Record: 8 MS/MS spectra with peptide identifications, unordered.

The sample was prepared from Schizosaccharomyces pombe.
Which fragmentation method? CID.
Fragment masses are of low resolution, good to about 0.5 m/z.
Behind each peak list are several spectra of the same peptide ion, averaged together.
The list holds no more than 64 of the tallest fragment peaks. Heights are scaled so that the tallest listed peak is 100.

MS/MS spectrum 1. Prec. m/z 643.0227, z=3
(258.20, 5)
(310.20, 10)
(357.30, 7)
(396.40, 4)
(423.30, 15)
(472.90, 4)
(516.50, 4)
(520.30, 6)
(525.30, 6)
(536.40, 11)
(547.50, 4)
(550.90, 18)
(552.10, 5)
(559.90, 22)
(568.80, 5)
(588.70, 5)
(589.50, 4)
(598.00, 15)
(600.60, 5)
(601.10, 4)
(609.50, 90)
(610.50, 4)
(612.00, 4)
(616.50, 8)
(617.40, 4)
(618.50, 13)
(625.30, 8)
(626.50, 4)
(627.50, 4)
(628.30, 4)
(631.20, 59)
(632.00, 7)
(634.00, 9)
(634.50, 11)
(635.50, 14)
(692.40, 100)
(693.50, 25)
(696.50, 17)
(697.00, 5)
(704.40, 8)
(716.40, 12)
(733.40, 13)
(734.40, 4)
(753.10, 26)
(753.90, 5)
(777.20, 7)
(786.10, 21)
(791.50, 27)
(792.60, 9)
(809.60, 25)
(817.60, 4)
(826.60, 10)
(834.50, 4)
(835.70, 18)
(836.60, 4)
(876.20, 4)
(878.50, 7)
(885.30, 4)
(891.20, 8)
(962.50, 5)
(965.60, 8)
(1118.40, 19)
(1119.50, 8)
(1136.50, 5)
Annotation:
b3	258.20
y2	310.20
b4	357.30
y7^2	396.40
y3	423.30
b5	520.30
b10^2	525.30
y4	536.40
y10^2	547.50
b11-H2O^2	559.90
b11^2	568.80
y11^2	598.00
b12-H2O^2	609.50
b12^2	618.50
y5	635.50
y6	692.40
y6 13C	693.50
b14^2	696.50
y13^2	704.40
b7-NH3	716.40
b7	733.40
b7 13C	734.40
b15^2	753.10
y14^2	786.10
y7	791.50
y7 13C	792.60
b16^2	809.60
y15-H2O^2	826.60
b8	834.50
y15^2	835.70
y8	878.50
b17^2	891.20
b9	962.50
y9	965.60
b11	1136.50
Candidate: TGVVYNVTQSSVGVLIYK
Conf.: 99%
PTMs: none

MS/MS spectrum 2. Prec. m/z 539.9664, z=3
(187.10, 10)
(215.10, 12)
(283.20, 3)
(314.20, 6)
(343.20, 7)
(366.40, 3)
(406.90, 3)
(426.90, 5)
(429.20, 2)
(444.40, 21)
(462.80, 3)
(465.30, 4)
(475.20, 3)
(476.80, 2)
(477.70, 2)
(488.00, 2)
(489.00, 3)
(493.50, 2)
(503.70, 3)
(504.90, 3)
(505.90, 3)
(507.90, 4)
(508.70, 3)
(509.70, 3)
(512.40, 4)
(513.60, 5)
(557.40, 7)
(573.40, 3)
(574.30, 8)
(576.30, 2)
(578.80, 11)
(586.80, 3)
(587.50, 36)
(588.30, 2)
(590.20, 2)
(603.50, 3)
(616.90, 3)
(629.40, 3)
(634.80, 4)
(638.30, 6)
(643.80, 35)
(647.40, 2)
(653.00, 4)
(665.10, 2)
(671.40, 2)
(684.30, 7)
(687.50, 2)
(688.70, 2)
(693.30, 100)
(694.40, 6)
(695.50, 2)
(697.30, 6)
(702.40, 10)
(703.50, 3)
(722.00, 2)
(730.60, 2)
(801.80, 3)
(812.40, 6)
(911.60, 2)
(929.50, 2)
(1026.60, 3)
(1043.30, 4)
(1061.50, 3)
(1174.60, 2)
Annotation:
a2	187.10
b2	215.10
b3	314.20
y3	343.20
y4	444.40
y9^2	465.30
y5	557.40
b5	574.30
b11-H2O^2	578.80
y11-H2O^2 or b11^2	587.50
b12^2	638.30
y12-H2O^2	643.80
y12^2	653.00
b6-H2O	671.40
y13-H2O^2	693.30
y13^2	702.40
y9	929.50
b10	1061.50
b11	1174.60
Candidate: TLVLFDVDGTLTPAR
Conf.: 99%
PTMs: none

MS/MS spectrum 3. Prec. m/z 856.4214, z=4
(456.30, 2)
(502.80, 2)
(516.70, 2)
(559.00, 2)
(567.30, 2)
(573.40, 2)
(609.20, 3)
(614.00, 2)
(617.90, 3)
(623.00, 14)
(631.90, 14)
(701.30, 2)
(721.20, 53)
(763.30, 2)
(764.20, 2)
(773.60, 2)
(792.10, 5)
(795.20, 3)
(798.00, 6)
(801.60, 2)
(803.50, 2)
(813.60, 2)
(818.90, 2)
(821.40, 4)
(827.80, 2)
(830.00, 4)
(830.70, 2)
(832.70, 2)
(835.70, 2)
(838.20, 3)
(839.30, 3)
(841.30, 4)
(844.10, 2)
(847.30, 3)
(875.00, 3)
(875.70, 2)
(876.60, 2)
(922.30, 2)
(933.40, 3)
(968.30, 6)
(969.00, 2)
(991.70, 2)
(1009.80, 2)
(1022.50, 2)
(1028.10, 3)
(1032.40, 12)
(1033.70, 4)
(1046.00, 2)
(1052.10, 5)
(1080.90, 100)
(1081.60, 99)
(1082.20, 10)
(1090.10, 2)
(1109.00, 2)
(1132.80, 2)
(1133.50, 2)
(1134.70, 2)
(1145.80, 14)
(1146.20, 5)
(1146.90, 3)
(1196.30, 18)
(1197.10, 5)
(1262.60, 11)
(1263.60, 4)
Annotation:
b5	456.30
b12-H2O^2	623.00
b12^2	631.90
y19^3	721.20
y15^2	875.00
b9	933.40
y19^2	1080.90
y20^2	1145.80
y21^2	1196.30
b12	1262.60
b12 13C	1263.60
Candidate: VGLADKYEGVTEPEGEFELTEAIEDGPRPFK
Conf.: 90%
PTMs: none

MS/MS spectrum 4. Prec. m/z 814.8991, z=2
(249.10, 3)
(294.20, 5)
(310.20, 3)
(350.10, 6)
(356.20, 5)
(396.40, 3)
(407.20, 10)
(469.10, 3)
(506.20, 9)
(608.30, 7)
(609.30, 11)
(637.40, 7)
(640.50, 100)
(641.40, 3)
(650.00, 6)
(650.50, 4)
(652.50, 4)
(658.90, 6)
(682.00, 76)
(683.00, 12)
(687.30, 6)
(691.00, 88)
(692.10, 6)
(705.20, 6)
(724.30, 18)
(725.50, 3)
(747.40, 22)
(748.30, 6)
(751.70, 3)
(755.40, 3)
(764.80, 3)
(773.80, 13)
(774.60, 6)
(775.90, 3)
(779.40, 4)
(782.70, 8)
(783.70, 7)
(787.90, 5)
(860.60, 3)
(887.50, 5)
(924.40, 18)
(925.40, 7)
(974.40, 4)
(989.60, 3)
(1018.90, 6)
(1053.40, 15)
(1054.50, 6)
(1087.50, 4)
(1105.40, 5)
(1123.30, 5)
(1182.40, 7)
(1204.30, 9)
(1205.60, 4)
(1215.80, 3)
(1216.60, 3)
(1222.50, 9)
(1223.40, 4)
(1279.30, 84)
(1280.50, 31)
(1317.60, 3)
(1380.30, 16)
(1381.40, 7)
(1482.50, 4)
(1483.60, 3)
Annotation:
b2	249.10
y2	294.20
b3	350.10
y3	407.20
y4	506.20
y5	637.40
y11^2	640.50
y12-H2O^2	682.00
b6-H2O	687.30
y12^2	691.00
b6	705.20
y6	724.30
y8	924.40
y8 13C	925.40
b9-H2O	974.40
y9	1053.40
y9 13C	1054.50
b10-H2O	1105.40
b10	1123.30
y10	1182.40
b11	1222.50
b11 13C	1223.40
y11	1279.30
y11 13C	1280.50
b12-H2O	1317.60
b13	1482.50
b13 13C	1483.60
Candidate: TFTPEEISSMVLM(ox)K
Conf.: 99%
PTMs: oxidation on M13

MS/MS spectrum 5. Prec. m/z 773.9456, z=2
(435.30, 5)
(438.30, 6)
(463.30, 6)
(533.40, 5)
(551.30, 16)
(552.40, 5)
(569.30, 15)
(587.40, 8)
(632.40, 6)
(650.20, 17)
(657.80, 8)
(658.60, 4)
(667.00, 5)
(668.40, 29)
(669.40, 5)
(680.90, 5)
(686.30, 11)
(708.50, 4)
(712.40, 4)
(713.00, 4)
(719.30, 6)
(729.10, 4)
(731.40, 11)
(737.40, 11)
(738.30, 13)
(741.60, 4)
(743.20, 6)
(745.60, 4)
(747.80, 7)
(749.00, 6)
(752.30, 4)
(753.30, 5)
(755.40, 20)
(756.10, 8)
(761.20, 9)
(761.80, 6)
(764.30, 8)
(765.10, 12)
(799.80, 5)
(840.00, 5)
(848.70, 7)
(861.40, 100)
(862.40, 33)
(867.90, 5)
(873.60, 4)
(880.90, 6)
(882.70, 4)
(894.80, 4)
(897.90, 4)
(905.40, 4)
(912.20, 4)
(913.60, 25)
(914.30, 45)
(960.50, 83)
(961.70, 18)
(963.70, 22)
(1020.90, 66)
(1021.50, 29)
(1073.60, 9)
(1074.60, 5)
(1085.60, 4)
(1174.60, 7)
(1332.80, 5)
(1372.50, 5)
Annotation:
y3	435.30
b6-H2O	569.30
b6	587.40
y12-H2O^2	657.80
y12^2	667.00
b7-H2O	668.40
b7-H2O 13C	669.40
b7	686.30
b8-H2O	755.40
prec-H2O^2	765.10
y7	861.40
y7 13C	862.40
y8	960.50
y9	1073.60
y9 13C	1074.60
y10	1174.60
y12	1332.80
Candidate: TISATIVSPIELFR
Conf.: 99%
PTMs: none

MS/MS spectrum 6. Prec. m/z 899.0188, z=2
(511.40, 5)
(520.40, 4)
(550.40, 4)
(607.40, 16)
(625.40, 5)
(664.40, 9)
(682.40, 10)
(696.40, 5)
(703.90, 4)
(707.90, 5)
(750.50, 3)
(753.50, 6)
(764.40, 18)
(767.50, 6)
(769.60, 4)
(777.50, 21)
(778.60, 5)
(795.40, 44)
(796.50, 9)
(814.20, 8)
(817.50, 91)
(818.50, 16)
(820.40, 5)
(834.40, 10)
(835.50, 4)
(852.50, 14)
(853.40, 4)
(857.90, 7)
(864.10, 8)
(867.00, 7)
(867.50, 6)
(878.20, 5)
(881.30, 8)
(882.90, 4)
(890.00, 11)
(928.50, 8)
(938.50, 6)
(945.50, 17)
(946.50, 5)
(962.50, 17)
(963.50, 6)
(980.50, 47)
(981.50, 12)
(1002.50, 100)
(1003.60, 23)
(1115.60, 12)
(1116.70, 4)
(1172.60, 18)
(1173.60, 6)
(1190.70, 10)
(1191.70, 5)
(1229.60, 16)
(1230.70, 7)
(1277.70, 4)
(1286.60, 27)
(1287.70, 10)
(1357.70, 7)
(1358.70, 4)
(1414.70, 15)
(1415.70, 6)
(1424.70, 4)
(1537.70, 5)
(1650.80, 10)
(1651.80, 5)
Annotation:
b6	511.40
y4	520.40
b7-H2O	550.40
b8-H2O or y5	607.40
b8	625.40
b9-H2O	664.40
b9	682.40
y15^2	707.90
y16^2	764.40
a10	767.50
b10-H2O	777.50
b10-H2O 13C	778.60
b10	795.40
b10 13C	796.50
y17^2	814.20
y7	817.50
y7 13C	818.50
b11-H2O	834.40
b11-H2O 13C	835.50
b11	852.50
b11 13C	853.40
prec-H2O^2	890.00
y8-NH3	928.50
y8	945.50
y8 13C	946.50
b12-H2O	962.50
b12	980.50
b12 13C	981.50
y9	1002.50
y9 13C	1003.60
y10	1115.60
y10 13C	1116.70
y11	1172.60
b14	1190.70
b14 13C	1191.70
y12	1229.60
y12 13C	1230.70
b15	1277.70
y13	1286.60
y13 13C	1287.70
y14	1357.70
y14 13C	1358.70
y15	1414.70
y15 13C	1415.70
b16	1424.70
b17	1537.70
b18	1650.80
b18 13C	1651.80
Candidate: VAVLGAGGGIGQPLSM(ox)LLK
Conf.: 99%
PTMs: oxidation on M16

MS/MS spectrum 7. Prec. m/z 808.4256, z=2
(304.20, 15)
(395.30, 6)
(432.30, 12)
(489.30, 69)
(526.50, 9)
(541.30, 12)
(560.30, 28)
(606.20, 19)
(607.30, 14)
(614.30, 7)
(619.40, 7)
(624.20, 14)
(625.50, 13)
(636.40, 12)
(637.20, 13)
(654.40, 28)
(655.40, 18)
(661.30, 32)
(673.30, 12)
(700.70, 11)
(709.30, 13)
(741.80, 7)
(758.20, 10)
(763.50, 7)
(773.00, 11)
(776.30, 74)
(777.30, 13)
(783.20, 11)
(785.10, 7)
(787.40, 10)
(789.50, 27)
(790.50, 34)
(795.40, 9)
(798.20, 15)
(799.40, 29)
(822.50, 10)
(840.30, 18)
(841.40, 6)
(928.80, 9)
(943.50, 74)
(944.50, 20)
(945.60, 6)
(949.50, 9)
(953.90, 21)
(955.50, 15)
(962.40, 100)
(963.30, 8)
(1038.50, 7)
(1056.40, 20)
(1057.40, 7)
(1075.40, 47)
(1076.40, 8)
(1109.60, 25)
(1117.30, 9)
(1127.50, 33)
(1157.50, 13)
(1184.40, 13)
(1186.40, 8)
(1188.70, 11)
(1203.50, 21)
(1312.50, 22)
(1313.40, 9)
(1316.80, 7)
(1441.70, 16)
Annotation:
y2	304.20
b4-H2O	395.30
y3	432.30
y4	489.30
b5	541.30
y5	560.30
b6-H2O	636.40
b6-NH3	637.20
b6	654.40
y6	661.30
y12^2	709.30
y7	776.30
y7 13C	777.30
prec-H2O^2	799.40
b7-H2O	822.50
b7	840.30
b7 13C	841.40
b8	955.50
y8	962.40
y8 13C	963.30
b9-H2O	1038.50
b9	1056.40
y9	1075.40
y9 13C	1076.40
b10-H2O	1109.60
b10	1127.50
y10-NH3	1186.40
y10	1203.50
b12	1312.50
b12 13C	1313.40
y11	1316.80
b13	1441.70
Candidate: VVTLQLWDTAGQER
Conf.: 99%
PTMs: none

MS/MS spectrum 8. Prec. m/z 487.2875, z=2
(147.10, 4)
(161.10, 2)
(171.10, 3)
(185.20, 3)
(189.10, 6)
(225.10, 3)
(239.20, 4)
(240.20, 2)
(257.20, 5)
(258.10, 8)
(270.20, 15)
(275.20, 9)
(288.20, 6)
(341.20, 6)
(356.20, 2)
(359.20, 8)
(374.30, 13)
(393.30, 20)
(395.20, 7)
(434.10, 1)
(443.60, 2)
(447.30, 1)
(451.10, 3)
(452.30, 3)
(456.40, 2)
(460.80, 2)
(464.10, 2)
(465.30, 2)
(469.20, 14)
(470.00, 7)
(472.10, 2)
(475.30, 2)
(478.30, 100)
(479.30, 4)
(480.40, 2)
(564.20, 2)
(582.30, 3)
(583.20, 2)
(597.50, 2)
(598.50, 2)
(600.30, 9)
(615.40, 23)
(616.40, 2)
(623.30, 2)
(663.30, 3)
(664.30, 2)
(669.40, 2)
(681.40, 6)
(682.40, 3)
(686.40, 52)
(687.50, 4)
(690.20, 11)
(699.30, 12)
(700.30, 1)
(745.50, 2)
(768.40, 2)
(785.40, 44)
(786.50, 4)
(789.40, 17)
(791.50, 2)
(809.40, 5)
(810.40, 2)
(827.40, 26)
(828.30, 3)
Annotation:
y1	147.10
a2	161.10
b2-H2O	171.10
b2	189.10
y2-H2O	257.20
y2-NH3	258.10
b3-H2O	270.20
y2	275.20
b3	288.20
b4-H2O	341.20
y3-H2O	356.20
b4	359.20
y3	374.30
y7^2	393.30
b5-H2O	469.20
prec-H2O^2	478.30
b6-H2O	582.30
b6	600.30
y5	615.40
y5 13C	616.40
b7-H2O	681.40
y6	686.40
y6 13C	687.50
b7	699.30
b7 13C	700.30
y7	785.40
y7 13C	786.50
b8-H2O	809.40
b8	827.40
b8 13C	828.30
Candidate: STVAQLVQK
Conf.: 99%
PTMs: none